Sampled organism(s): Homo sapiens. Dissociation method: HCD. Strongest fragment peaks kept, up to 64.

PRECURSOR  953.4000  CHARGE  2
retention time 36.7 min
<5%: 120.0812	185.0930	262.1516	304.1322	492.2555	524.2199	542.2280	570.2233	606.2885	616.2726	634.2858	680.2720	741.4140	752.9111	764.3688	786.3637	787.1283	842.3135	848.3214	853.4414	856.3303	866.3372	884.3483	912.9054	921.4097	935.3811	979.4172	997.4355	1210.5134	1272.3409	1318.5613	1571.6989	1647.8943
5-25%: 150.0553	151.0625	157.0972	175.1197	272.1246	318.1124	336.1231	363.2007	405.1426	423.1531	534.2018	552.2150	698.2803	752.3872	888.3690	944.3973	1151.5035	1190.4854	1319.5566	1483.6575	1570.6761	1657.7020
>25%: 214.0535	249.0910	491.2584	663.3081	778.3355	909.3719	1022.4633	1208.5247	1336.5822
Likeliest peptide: TM[Oxidation]SSFQGELMDGDQTSR
Chance of being right: 0.90
Alternative assignments: none
Mods: oxidation on M2 | Molecular formula: C75H120N22O32S2 | Calculated monoisotopic mass: 1904.7880 Da | Matched intensity: 80% | Cleavages seen: 15 of 16 | From protein: E3 ubiquitin-protein ligase RNF34 (RNF34, Q969K3) | Protein's organism: Homo sapiens | Precursor neutral mass: 1904.785 Da | Residues the ladder does not order: T1-M2
Matched peaks: 120.0812 immonium F | 175.1197 y1 | 185.0930 b2-CH4SO | 249.0910 b2 | 262.1516 y2 | 272.1246 b3-CH4SO | 318.1124 b3-H2O | 336.1231 b3 | 363.2007 y3 | 405.1426 b4-H2O | 423.1531 b4 | 491.2584 y4 | 542.2280 a5 | 552.2150 b5-H2O | 570.2233 b5 | 606.2885 y5 | 634.2858 b6-CH4SO | 663.3081 y6 | 680.2720 b6-H2O | 698.2803 b6 | 778.3355 y7 | 866.3372 b8-H2O | 884.3483 b8 | 909.3719 y8 | 921.4097 parent-CH4SO^2 | 944.3973 parent-H2O^2 | 979.4172 b9-H2O | 997.4355 b9 | 1022.4633 y9 | 1151.5035 y10 | 1208.5247 y11 | 1318.5613 y12-H2O | 1319.5566 y12-NH3 | 1336.5822 y12 | 1483.6575 y13 | 1570.6761 y14 | 1657.7020 y15